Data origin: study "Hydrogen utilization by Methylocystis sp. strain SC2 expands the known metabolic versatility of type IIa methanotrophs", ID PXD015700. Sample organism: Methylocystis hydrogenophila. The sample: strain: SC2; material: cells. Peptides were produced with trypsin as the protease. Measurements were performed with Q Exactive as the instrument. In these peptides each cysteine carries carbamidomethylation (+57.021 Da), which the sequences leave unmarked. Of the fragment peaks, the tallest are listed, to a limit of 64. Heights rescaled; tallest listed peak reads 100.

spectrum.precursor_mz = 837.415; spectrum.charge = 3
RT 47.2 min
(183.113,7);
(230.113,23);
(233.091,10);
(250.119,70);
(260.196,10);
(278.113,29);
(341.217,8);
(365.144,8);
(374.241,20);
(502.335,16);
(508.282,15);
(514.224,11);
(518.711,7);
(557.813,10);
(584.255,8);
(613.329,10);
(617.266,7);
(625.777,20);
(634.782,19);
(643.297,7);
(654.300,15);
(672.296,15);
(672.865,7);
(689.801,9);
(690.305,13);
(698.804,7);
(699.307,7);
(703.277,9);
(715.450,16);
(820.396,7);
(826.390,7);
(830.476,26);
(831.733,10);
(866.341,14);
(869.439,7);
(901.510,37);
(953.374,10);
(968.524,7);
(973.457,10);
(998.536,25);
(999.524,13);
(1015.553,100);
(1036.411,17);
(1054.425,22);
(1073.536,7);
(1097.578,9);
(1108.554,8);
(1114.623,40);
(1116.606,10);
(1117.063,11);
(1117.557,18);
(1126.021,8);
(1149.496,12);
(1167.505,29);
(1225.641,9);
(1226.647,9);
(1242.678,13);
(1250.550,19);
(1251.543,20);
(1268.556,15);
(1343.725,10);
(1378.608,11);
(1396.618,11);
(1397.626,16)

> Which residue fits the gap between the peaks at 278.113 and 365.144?
Gap of 87.031 observed, consistent with residue mass 87.032 for serine (S).

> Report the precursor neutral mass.
2509.223 Da, calculated as (m/z − 1.00728) × 3.

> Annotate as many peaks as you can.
[(260.196, "y2 +LK"), (374.241, "y3 +N"), (502.335, "y4 +K"), (715.450, "y6 +NV"), (830.476, "y7 +D"), (901.510, "y8 +A"), (1015.553, "y9 +N"), (508.282, "y9++"), (1114.623, "y10 +V"), (557.813, "y10++"), (1242.678, "y11 +Q"), (1343.725, "y12 +T"), (1073.536, "y19++"), (1117.063, "y20++ +S"), (278.113, "b2 +NY"), (365.144, "b3 +S"), (703.277, "b6 +SNH"), (866.341, "b7 +Y"), (953.374, "b8 +S"), (1054.425, "b9 +T"), (1167.505, "b10 +L"), (584.255, "b10++"), (1268.556, "b11 +T"), (634.782, "b11++"), (1396.618, "b12 +Q"), (698.804, "b12++"), (1126.021, "b20++"), (998.536, "y9-NH3"), (1225.641, "y11-NH3"), (613.329, "y11-NH3++"), (1108.554, "y20-NH3++"), (1036.411, "b9-H2O"), (518.711, "b9-H2O++"), (1149.496, "b10-H2O"), (1250.550, "b11-H2O"), (1251.543, "b11-NH3"), (625.777, "b11-H2O++"), (1378.608, "b12-H2O"), (689.801, "b12-H2O++"), (690.305, "b12-NH3++"), (250.119, "a2"), (831.733, "prec-NH3+++"), (230.113, "internal TQ"), (699.307, "b12++ iso1"), (1117.557, "y20++ iso1"), (1226.647, "y11-NH3 iso1"), (1397.626, "b12 iso1")]

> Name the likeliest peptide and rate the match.
NYSSNHYSTLTQVNADNVKNLK (prob. 99%)

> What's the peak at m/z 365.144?
Peak at m/z 365.144, assigned b3: the first 3 residues (NYS), charge 1+.

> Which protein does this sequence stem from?
PQQ-dependent dehydrogenase, methanol/ethanol family (F7D13_08115, A0ABX6EHT5, Methylocystis rosea), residues 47 to 68 (other genes whose proteins hold it: 1).